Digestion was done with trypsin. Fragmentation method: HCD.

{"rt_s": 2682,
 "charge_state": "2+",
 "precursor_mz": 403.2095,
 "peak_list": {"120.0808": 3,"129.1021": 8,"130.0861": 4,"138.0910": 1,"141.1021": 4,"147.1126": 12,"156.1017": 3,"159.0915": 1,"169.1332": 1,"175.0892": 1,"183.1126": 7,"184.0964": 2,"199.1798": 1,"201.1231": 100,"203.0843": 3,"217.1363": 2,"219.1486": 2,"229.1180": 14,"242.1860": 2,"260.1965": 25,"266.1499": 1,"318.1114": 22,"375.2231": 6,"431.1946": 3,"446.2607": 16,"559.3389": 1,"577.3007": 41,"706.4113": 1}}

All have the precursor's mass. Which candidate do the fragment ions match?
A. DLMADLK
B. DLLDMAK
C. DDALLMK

Option A. Matches (b and y ions) = 7 for A, 3 for B and 1 for C.

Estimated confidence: 99%
Peak labels:
147.1126: y1
260.1965: y2
375.2231: y3
446.2607: y4
577.3007: y5
229.1180: b2
431.1946: b4
129.1021: y1-H2O
130.0861: y1-NH3
242.1860: y2-H2O
201.1231: a2
175.0892: internal-MA-CO
203.0843: internal-MA
318.1114: internal-MAD